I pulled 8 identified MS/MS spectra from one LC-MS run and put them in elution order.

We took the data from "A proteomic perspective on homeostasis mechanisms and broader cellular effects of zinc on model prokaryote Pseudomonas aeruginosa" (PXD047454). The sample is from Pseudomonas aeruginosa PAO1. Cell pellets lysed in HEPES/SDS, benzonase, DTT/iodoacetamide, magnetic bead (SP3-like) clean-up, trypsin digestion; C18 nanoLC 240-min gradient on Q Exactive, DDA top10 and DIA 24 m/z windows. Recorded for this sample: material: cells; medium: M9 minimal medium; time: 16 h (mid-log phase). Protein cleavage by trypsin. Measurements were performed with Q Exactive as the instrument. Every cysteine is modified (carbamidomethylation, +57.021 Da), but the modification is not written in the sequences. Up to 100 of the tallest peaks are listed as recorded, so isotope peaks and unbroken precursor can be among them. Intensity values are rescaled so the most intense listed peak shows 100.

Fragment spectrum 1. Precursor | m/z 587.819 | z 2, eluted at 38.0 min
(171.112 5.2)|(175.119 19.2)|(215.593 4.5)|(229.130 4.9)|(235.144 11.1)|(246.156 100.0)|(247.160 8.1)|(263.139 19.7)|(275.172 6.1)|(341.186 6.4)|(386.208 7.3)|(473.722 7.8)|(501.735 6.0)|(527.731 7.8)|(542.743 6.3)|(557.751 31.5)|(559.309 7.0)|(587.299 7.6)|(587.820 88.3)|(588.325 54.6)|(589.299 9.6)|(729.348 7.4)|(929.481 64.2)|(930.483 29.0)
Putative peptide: VYLQGRPDAR - good, 90%
Chemical formula: C51H83N17O15 | Monoisotopic mass: 1173.6255 Da | Taxon: Pseudomonas aeruginosa | Precursor neutral mass: 1173.623 Da
Peak identities: 175.12: y1 | 229.13: y2-17 | 235.14: a2 | 246.16: y2 | 247.16: y2 13C | 263.14: b2 | 587.82: precursor(2+) | 588.33: precursor(2+) 13C | 929.48: b8 | 930.48: b8 13C

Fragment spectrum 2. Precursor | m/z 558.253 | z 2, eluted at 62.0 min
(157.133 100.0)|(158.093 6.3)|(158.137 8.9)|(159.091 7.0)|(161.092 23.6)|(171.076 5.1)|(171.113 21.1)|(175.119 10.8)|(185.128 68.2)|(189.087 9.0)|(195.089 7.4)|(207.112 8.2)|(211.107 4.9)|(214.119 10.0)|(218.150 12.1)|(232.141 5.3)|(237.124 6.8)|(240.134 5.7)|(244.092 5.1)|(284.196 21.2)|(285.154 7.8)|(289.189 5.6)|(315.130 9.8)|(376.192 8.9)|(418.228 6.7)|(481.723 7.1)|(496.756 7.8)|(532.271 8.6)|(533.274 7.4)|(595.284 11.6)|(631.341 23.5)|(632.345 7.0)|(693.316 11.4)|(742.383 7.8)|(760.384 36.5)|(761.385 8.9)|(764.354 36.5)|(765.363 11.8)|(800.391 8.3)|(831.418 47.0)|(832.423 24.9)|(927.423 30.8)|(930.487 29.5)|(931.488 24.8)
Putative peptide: STYADSSWAK - good, 90%
Chemical formula: C49H70N12O18 | Monoisotopic mass: 1114.4931 Da | Taxon: Pseudomonas aeruginosa | Precursor neutral mass: 1114.491 Da
Peak identities: 159.09: W immonium | 161.09: a2 | 171.08: b2-18 | 189.09: b2 | 218.15: y2 | 693.32: y6 | 764.35: y7 | 765.36: y7 13C | 927.42: y8
Likely co-fragmented peptide: AIVAEVNEAAK, 2+, precursor 557.81. Ions: 185.13: b2 | 284.20: b3 | 289.19: y3 | 418.23: y4 | 532.27: y5 | 631.34: y6 | 760.38: y7 | 831.42: y8 | 930.49: y9

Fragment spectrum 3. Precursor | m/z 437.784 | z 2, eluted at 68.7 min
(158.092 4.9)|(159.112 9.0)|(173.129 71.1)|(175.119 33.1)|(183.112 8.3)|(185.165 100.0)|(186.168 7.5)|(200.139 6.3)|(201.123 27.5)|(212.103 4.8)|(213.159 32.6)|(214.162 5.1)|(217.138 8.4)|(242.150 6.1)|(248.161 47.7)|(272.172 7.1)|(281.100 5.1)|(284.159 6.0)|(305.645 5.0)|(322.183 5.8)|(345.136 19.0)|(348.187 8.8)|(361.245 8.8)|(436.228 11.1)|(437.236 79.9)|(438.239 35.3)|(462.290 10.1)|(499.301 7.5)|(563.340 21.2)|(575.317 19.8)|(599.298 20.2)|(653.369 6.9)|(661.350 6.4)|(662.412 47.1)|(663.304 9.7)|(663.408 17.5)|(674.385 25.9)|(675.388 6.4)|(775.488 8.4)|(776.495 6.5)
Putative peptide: VLVTTLTK - firm, 99%
Chemical formula: C40H75N9O12 | Monoisotopic mass: 873.5535 Da | Taxon: Pseudomonas aeruginosa | Precursor neutral mass: 873.553 Da
Peak identities: 173.13: VT-28 internal | 183.11: VT-18 internal | 185.17: a2 | 186.17: a2 13C | 201.12: VT internal | 213.16: b2 | 214.16: b2 13C | 248.16: y2 | 361.25: y3 | 462.29: y4 | 563.34: y5 | 662.41: y6 | 775.49: y7 | 776.50: y7 13C

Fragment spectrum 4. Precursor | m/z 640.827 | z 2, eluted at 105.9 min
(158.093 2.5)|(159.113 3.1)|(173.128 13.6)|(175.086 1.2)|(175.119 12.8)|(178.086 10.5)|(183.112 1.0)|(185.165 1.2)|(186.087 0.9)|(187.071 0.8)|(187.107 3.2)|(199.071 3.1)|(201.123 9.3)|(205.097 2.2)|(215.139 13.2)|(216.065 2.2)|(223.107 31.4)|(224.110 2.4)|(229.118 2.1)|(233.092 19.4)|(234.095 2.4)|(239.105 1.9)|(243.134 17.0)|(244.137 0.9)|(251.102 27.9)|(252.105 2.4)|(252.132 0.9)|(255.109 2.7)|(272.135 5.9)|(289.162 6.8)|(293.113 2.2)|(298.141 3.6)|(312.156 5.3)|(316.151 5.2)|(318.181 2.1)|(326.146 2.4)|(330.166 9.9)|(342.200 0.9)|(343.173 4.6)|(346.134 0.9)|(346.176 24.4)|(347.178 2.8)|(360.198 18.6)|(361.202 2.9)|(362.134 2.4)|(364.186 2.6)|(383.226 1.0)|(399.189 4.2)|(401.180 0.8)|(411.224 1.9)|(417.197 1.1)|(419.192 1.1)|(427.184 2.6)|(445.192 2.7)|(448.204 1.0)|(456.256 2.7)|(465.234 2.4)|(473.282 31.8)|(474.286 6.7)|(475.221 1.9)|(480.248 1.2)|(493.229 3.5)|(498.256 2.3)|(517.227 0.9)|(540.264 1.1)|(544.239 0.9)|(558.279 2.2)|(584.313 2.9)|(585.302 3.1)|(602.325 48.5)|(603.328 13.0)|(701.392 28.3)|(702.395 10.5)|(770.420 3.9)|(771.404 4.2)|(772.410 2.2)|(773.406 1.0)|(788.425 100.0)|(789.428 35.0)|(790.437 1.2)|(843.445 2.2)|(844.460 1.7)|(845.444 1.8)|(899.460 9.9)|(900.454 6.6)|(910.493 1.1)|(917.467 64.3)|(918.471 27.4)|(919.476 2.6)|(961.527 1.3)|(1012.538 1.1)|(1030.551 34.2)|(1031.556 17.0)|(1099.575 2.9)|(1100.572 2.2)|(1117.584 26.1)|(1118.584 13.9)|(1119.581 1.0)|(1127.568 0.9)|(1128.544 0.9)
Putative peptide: YSLESVEIANR - firm, 99%
Chemical formula: C55H89N15O20 | Monoisotopic mass: 1279.6408 Da | Precursor neutral mass: 1279.639 Da
Peak identities: 158.09: y1-17 | 159.11: SV-28 internal | 173.13: SL-28 internal | 175.12: y1 | 183.11: SL-18 internal | 186.09: AN internal | 187.11: SV internal | 201.12: SL internal | 215.14: LE-28 internal | 223.11: a2 | 224.11: a2 13C | 229.12: VE internal | 233.09: b2-18 | 234.10: b2-18 13C | 243.13: LE internal | 244.14: LE internal 13C | 251.10: b2 | 252.11: b2 13C | 272.14: y2-17 | 289.16: y2 | 298.14: ESV-18 internal | 312.16: SLE-18 internal | 316.15: ESV internal | 330.17: SLE internal | 342.20: VEI internal | 343.17: y3-17 | 346.18: b3-18 | 347.18: b3-18 13C | 360.20: y3 | 361.20: y3 13C | 364.19: b3 | 417.20: SLES internal | 445.19: ESVE internal | 456.26: y4-17 | 465.23: a4 | 473.28: y4 | 474.29: y4 13C | 475.22: b4-18 | 493.23: b4 | 584.31: y5-18 | 585.30: y5-17 | 602.33: y5 | 603.33: y5 13C | 701.39: y6 | 702.40: y6 13C | 770.42: y7-18 | 771.40: y7-17 | 772.41: y7-17 13C | 788.43: y7 | 789.43: y7 13C | 790.44: y7 13C2 | 899.46: y8-18 | 917.47: y8 | 918.47: y8 13C | 919.48: y8 13C2 | 1012.54: y9-18 | 1030.55: y9 | 1031.56: y9 13C | 1099.58: y10-18 | 1100.57: y10-18 13C | 1117.58: y10 | 1118.58: y10 13C | 1119.58: y10 13C2

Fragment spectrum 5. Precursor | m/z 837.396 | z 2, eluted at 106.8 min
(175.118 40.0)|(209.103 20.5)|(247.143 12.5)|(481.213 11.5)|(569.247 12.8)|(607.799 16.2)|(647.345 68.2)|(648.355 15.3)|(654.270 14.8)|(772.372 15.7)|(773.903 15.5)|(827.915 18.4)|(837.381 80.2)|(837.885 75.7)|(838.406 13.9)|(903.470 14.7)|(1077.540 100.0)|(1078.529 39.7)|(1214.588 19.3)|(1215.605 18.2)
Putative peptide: MAQEHGMIEPFVER - good, 90%
Chemical formula: C72H112N20O22S2 | Monoisotopic mass: 1672.7701 Da | Taxon: Pseudomonas aeruginosa | Precursor neutral mass: 1672.777 Da
Peak identities: 175.12: y1 | 247.14: FV internal | 607.80: y10(2+) | 647.35: y5 | 654.27: b6 | 837.38: precursor(2+) | 837.89: precursor(2+) 13C | 1077.54: y9 | 1214.59: y10

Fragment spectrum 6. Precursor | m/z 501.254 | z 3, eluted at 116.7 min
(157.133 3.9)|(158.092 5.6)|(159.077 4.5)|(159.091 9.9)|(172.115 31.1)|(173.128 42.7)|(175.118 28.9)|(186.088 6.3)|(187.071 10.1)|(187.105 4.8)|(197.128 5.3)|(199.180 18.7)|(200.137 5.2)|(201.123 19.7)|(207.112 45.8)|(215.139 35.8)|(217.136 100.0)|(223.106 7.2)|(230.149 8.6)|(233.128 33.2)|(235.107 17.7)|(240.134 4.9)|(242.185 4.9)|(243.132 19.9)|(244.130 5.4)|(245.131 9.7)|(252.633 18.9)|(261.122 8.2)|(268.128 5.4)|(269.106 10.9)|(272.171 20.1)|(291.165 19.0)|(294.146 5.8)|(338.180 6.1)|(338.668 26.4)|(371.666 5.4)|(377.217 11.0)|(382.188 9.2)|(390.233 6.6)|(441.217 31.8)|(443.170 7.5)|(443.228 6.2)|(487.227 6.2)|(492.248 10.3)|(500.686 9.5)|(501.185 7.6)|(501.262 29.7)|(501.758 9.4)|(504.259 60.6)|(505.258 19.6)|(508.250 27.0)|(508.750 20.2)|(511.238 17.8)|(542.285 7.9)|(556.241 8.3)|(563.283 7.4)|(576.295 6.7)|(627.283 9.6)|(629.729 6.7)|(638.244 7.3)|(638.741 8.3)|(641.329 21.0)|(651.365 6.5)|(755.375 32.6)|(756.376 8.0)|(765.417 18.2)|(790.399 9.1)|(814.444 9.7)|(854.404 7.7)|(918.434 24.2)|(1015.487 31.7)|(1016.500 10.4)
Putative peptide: MLELPYNSLHER - firm, 99%
Chemical formula: C66H104N18O20S | Monoisotopic mass: 1500.7395 Da | Taxon: Pseudomonas aeruginosa | Precursor neutral mass: 1500.740 Da
Peak identities: 158.09: y1-17 | 175.12: y1 | 217.14: a2 | 245.13: b2 | 338.18: SLH internal | 441.22: y3 | 508.25: y8(2+) | 508.75: y8(2+) 13C | 641.33: y5 | 755.38: y6 | 756.38: y6 13C | 918.43: y7 | 1015.49: y8

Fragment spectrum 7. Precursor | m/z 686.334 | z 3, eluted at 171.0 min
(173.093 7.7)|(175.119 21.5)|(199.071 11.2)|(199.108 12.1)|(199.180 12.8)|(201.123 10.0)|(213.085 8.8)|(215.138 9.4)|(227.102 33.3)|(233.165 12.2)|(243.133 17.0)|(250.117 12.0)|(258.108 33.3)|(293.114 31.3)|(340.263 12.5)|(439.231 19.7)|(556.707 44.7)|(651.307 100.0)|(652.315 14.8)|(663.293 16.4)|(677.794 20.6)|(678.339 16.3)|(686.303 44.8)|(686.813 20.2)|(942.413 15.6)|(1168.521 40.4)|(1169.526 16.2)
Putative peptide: AADLYELIPEYQPDTYR - good, 90%
Chemical formula: C94H137N21O31 | Monoisotopic mass: 2055.9789 Da | Taxon: Pseudomonas aeruginosa | Precursor neutral mass: 2055.980 Da
Peak identities: 175.12: y1 | 199.11: PE-28 internal | 213.09: PD internal | 215.14: EL-28 internal | 227.10: PE internal | 243.13: EL internal | 258.11: b3 | 293.11: YE internal | 439.23: y3 | 651.31: y5 | 652.32: y5 13C | 663.29: b6 | 942.41: y7 | 1168.52: y9 | 1169.53: y9 13C

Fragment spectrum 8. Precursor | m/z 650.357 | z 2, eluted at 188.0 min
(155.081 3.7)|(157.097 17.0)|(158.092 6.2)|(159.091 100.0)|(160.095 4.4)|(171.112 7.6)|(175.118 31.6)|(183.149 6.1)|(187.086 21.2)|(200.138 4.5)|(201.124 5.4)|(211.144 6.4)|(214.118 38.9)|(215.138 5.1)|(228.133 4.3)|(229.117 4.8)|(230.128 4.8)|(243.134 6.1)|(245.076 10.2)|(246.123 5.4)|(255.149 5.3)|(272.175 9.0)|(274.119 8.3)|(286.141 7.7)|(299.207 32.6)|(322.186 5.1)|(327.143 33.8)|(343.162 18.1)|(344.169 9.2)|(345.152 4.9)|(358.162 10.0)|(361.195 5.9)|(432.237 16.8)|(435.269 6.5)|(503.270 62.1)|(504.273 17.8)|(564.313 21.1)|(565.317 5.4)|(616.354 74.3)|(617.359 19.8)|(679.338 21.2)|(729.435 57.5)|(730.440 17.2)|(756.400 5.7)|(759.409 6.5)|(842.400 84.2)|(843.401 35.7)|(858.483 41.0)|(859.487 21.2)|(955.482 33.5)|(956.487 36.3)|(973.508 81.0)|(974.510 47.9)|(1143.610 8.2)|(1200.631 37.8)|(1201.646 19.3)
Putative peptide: VGGLDELIAAWR - firm, 99%
Chemical formula: C59H94N16O17 | Monoisotopic mass: 1298.6983 Da | Taxon: Pseudomonas aeruginosa | Precursor neutral mass: 1298.699 Da
Peak identities: 157.10: b2 | 158.09: y1-17 | 159.09: W immonium | 160.10: W immonium 13C | 171.11: GL internal | 175.12: y1 | 201.12: LD-28 internal | 214.12: b3 | 215.14: EL-28 internal | 228.13: GGL internal | 229.12: LD internal | 243.13: EL internal | 245.08: DE internal | 343.16: GGLD internal | 344.17: GGLD internal 13C | 358.16: LDE internal | 361.20: y2 | 432.24: y3 | 503.27: y4 | 504.27: y4 13C | 616.35: y5 | 617.36: y5 13C | 729.44: y6 | 730.44: y6 13C | 858.48: y7 | 859.49: y7 13C | 956.49: y8-17 | 973.51: y8 | 974.51: y8 13C | 1143.61: y10 | 1200.63: y11
Likely co-fragmented peptide: ASWLYDELFR, 2+, precursor 650.32. Ions: 322.19: y2 | 345.15: b3 | 435.27: y3 | 564.31: y4 | 679.34: y5 | 842.40: y6 | 955.48: y7